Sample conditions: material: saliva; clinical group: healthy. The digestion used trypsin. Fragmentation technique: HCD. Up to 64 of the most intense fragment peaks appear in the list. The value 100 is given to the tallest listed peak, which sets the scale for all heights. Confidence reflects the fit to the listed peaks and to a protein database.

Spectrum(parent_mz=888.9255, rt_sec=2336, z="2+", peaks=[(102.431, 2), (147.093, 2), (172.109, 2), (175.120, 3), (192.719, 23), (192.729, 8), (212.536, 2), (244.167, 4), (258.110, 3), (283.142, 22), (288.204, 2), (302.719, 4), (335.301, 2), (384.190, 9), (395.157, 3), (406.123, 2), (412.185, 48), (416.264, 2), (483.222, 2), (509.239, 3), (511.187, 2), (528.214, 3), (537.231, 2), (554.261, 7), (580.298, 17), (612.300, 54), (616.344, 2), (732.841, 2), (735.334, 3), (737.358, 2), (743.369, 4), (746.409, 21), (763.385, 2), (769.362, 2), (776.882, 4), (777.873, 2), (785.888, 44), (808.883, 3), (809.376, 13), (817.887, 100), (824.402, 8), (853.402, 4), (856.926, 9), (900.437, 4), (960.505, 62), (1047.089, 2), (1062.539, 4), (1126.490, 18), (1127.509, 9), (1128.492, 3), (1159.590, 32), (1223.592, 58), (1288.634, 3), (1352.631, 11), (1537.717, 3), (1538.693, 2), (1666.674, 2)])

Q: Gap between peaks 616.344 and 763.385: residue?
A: With a residue mass of 147.035, methionine (M) with oxidation matches the gap of 147.041.

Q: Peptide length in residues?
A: 16 residues.

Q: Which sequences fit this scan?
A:
1. AAPGQEPPEHM[+15.9949]AELQR (very high, 99%)

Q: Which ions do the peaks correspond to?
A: 175.12 [y(1)], 258.11 [QE internal], 283.14 [PGQ internal], 412.19 [PGQE internal], 416.26 [y(3)], 509.24 [PGQEP internal], 537.23 [b(6)-17], 554.26 [b(6)], 580.30 [y(10)-64(2+)], 612.30 [y(10)(2+)], 616.34 [y(5)], 737.36 [y(13)-64(2+)], 763.39 [y(6)], 769.36 [y(13)(2+)], 785.89 [y(14)-64(2+)], 808.88 [y(14)-18(2+)], 809.38 [y(14)-17(2+)], 817.89 [y(14)(2+)], 853.40 [y(15)(2+)], 856.93 [precursor-64(2+)], 900.44 [y(7)], 1062.54 [y(9)-64], 1159.59 [y(10)-64], 1223.59 [y(10)], 1288.63 [y(11)-64], 1352.63 [y(11)], 1537.72 [y(13)]

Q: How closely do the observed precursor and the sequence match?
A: Calculated m/z: 888.9203; error: +5.8 ppm.

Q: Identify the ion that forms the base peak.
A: The peak at m/z 817.887 is assigned to y(14)(2+), which represents the last 14 residues (PGQEPPEHMAELQR), charge 2+.

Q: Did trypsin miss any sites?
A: None present.

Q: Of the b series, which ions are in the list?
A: b6.